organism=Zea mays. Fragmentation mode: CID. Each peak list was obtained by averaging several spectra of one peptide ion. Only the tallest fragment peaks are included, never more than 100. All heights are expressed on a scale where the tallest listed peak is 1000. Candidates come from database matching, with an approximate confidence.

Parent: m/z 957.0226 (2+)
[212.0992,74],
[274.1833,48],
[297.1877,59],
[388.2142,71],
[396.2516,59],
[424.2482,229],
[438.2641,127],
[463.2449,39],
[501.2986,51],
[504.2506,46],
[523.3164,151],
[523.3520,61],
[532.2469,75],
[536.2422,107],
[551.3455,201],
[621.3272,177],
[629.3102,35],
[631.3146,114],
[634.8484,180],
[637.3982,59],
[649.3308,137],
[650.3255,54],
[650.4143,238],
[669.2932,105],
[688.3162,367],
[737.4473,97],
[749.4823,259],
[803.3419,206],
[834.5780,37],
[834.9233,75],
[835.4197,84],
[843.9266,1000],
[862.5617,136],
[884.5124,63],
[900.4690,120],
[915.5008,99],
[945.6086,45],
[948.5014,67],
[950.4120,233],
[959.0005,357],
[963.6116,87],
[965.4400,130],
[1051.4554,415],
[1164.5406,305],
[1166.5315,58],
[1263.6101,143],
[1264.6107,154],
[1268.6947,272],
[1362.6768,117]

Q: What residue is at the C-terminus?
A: Arginine (R).

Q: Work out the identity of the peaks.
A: 274.1833 y2 +VR, 688.3162 y6, 803.3419 y7 +D, 950.4120 y8 +F, 1051.4554 y9 +T, 1164.5406 y10 +L, 1263.6101 y11 +V, 1362.6768 y12 +V, 843.9266 y15++ +PNI, 900.4690 y16++ +L, 438.2641 b4, 551.3455 b5 +I, 650.4143 b6 +V, 749.4823 b7 +V, 862.5617 b8 +L, 963.6116 b9 +T, 834.9233 y15-H2O++, 835.4197 y15-NH3++, 945.6086 b9-H2O, 523.3520 a5, 834.5780 a8, 948.5014 prec-NH3++, 212.0992 internal PN, 424.2482 internal PNIV, 523.3164 internal PNIVV, 1264.6107 y11 isotope

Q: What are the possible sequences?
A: ILPNIVVLTFDPN(+0.98)SDVR (99%)